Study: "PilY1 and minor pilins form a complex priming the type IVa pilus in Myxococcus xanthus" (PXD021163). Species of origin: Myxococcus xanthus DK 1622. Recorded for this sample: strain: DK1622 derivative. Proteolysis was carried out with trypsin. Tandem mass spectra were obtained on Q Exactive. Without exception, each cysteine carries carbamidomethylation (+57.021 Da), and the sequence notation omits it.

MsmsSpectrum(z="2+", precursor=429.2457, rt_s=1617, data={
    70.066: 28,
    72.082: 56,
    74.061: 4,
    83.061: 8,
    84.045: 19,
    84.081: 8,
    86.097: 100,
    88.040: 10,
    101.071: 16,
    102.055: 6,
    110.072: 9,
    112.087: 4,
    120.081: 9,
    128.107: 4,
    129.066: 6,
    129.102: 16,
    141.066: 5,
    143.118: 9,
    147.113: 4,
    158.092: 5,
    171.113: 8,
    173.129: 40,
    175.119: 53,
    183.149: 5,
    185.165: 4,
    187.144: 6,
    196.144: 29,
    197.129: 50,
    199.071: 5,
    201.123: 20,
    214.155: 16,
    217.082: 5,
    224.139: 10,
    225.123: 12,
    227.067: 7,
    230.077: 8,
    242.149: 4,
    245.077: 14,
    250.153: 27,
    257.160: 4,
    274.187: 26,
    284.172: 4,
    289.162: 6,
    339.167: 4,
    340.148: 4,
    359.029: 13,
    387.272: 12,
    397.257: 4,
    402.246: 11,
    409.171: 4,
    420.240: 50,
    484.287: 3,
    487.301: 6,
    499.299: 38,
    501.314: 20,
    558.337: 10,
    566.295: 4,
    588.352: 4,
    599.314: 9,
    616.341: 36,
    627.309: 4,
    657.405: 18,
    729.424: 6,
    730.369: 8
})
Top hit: QLDNIVR [almost certain, 99%]
Molecular formula: C36H64N12O12; Calculated monoisotopic mass: 856.4767 Da; Error: +0.2 ppm; Bonds covered: 6 of 6; Organism: Myxococcus xanthus; Observed mass: 856.477 Da; Order not fixed by the main ion series: none
Fragment assignments: [(72.082, "V immonium"), (84.045, "Q-NH3 immonium"), (86.097, "L/I immonium"), (88.040, "D immonium"), (101.071, "a1"), (112.087, "R-NH3 immonium"), (158.092, "y1-NH3"), (175.119, "y1"), (214.155, "a2"), (224.139, "b2-H2O"), (225.123, "b2-NH3"), (230.077, "internal DN"), (242.149, "b2"), (257.160, "y2-NH3"), (274.187, "y2"), (339.167, "b3-H2O"), (340.148, "b3-NH3"), (387.272, "y3"), (420.240, "prec-H2O^2"), (484.287, "y4-NH3"), (501.314, "y4"), (566.295, "b5-H2O"), (599.314, "y5-NH3"), (616.341, "y5"), (729.424, "y6")]